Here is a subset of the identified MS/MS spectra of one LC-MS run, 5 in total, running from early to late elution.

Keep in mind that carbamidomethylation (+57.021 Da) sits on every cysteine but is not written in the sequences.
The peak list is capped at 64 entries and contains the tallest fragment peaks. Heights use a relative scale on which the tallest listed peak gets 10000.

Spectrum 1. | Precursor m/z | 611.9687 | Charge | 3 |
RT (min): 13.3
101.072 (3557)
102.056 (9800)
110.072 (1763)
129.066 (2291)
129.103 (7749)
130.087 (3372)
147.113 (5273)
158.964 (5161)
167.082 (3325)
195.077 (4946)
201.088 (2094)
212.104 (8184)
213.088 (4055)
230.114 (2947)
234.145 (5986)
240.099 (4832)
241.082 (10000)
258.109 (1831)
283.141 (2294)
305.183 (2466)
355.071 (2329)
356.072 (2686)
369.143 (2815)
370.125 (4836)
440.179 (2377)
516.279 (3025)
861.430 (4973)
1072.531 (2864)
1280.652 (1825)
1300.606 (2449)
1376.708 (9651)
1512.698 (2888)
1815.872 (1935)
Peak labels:
101.07: a1
102.06: Imm-E
110.07: Imm-H
129.10: y1-H2O
130.09: y1-NH3
147.11: y1
201.09: int. EA
212.10: int. NP
230.11: a2
234.15: y2
240.10: b2-H2O
241.08: b2-NH3
258.11: b2
283.14: int. PNA
305.18: y3
369.14: b3-H2O
370.13: b3-NH3
440.18: b4-H2O
516.28: y5
1300.61: b12-H2O
1376.71: y13
1512.70: b14-NH3
ID: QEEAPGHRPTTNPNASK, probability 0.90
Chemical formula: C75H120N26O28; Precursor error: +4.2 ppm; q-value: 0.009; Protein match: Cysteine and glycine-rich protein 1 (CSRP1, A0A9L0SM87); Location: 119-135

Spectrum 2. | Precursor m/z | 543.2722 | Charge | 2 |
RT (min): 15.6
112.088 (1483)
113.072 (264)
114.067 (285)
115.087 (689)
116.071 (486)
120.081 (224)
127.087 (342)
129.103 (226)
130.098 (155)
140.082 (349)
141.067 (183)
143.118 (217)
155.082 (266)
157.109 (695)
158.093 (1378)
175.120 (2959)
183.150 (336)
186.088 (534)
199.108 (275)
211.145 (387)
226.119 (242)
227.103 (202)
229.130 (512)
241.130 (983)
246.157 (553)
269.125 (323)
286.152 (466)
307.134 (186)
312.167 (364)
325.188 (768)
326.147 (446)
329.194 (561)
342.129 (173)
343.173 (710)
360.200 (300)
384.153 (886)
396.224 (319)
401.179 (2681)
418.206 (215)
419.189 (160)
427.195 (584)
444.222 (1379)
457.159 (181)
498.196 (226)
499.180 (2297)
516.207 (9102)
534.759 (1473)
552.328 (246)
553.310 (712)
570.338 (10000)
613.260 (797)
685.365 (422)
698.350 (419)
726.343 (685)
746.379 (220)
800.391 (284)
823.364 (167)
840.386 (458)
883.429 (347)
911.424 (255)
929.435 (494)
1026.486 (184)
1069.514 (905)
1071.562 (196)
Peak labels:
112.09: Imm-R-NH3
157.11: y1-H2O
158.09: y1-NH3
175.12: y1
183.15: int. PL-CO
186.09: int. NA
211.15: int. PL
229.13: y2-NH3
246.16: y2
269.13: b2-NH3
286.15: b2
307.13: b5++
325.19: int. PLN
343.17: y3-NH3
360.20: y3
384.15: b3-NH3
396.22: int. PLNA
401.18: b3
457.16: int. EDDP
498.20: b4-H2O
499.18: b4-NH3
516.21: b4
534.76: prec-NH3++
553.31: y5-NH3
570.34: y5
613.26: b5
685.37: y6
698.35: a6
726.34: b6
800.39: y7
823.36: b7-NH3
840.39: b7
883.43: a8
911.42: b8
929.44: y8
ID: REDDPLNAR, probability 0.99
Chemical formula: C43H72N16O17; Precursor error: +3.4 ppm; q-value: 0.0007; Protein match: Collagen alpha-2(VI) chain (COL6A2, A0A9L0T114); Location: 863-871

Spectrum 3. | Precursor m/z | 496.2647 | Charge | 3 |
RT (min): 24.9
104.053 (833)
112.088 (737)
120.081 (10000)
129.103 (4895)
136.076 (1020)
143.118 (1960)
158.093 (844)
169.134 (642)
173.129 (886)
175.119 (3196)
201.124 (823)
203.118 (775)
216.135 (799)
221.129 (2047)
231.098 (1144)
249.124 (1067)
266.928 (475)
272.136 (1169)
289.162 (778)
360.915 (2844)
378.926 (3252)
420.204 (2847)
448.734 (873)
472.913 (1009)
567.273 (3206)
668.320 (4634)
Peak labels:
104.05: Imm-M
112.09: Imm-R-NH3
120.08: Imm-F
158.09: y1-NH3
173.13: a2
175.12: y1
201.12: b2
216.14: int. SK
221.13: int. TF-CO
231.10: int. TE
249.12: int. TF
272.14: y2-NH3
289.16: y2
420.20: y3
567.27: y4
668.32: y5
ID: LSKTEFLTFMNR, probability 0.99
Chemical formula: C67H107N17O19S; Precursor error: +4.9 ppm; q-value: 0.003; Protein match: Protein S100 (S100A11, F7BND9); Location: 34-45

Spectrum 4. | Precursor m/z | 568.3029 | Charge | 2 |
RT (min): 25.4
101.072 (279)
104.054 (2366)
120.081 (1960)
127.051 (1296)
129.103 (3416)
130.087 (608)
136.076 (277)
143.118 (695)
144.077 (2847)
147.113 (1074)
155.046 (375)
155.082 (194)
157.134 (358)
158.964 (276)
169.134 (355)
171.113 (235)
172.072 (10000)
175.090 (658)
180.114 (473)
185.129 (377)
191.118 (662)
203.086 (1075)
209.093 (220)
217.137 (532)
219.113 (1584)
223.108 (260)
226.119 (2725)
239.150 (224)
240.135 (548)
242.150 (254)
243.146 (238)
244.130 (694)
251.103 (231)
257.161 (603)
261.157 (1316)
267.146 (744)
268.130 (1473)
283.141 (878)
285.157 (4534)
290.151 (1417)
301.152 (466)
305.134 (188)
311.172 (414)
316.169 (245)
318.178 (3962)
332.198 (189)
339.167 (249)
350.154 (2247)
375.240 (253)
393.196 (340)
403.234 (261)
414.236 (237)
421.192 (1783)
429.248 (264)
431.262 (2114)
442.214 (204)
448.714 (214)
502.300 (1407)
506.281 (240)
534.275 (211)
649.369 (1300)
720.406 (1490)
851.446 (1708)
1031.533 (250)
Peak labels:
104.05: Imm-M
120.08: Imm-F
129.10: y1-H2O
130.09: y1-NH3
143.12: int. GI-CO
144.08: a2
147.11: y1
155.05: b2-NH3
157.13: int. AI-CO
171.11: int. GI
172.07: b2
175.09: int. MA-CO
185.13: int. AI
191.12: int. AF-CO
203.09: int. MA
219.11: int. AF
242.15: int. AIG
243.15: y2-H2O
244.13: y2-NH3
257.16: a3
261.16: y2
267.15: b3-H2O
268.13: b3-NH3
285.16: b3
290.15: int. AFA
301.15: y3-NH3
316.17: int. IMA
318.18: y3
332.20: int. FAI
350.15: int. MAF
403.23: int. AFAI
414.24: y4-NH3
421.19: int. MAFA
431.26: y4
502.30: y5
649.37: y6
720.41: y7
851.45: y8
ID: NGIMAFAIGNK, probability 0.99
Chemical formula: C50H82N14O14S; Precursor error: +5.0 ppm; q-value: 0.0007; Protein match: Collagen alpha-3(VI) chain (COL6A3, A0A5F5PTP6); Location: 681-691

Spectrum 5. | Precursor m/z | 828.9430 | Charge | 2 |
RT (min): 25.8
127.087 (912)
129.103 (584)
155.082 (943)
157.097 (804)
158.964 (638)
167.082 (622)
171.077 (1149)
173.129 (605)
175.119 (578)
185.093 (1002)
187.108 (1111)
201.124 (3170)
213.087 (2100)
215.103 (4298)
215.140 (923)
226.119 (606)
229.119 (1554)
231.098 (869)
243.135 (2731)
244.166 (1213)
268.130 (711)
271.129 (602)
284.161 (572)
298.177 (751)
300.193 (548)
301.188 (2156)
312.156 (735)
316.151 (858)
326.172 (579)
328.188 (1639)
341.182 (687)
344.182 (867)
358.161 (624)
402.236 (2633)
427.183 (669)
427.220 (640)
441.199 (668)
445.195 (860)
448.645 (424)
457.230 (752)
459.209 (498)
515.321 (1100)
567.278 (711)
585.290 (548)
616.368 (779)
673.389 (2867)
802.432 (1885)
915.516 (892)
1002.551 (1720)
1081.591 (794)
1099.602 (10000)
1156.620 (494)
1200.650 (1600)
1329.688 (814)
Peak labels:
127.09: int. GP-CO
129.10: y1-H2O
155.08: int. GP
157.10: int. PS-CO
167.08: int. PS-H2O
173.13: int. SL-CO
185.09: int. PS
187.11: a2
201.12: int. SL
213.09: int. ET-H2O
215.10: b2
215.14: int. TL
229.12: int. DI
231.10: int. ET
243.14: int. IE
244.17: y2
284.16: y3-NH3
298.18: int. PSL
300.19: a3
301.19: y3
326.17: int. IET-H2O
328.19: b3
344.18: int. IET
358.16: int. DIE
402.24: y4
427.22: int. PSLE
457.23: b4
459.21: int. DIET
515.32: y5
585.29: int. PSLEGT
616.37: y6
673.39: y7
802.43: y8
915.52: y9
1002.55: y10
1081.59: y11-H2O
1099.60: y11
1200.65: y12
1329.69: y13
ID: VDIETPSLEGTLTGPK, probability 0.99
Chemical formula: C72H121N17O27; Precursor error: +5.8 ppm; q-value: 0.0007; Protein match: AHNAK nucleoprotein (AHNAK, A0A3Q2HJF2); Location: 541-556

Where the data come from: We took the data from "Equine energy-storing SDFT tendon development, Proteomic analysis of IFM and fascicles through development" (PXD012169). Derived from Equus caballus. Sample conditions: material: superficial digital flexor tendon interfascicular matrix. The enzyme used for digestion was trypsin. The peptides were measured on Q Exactive.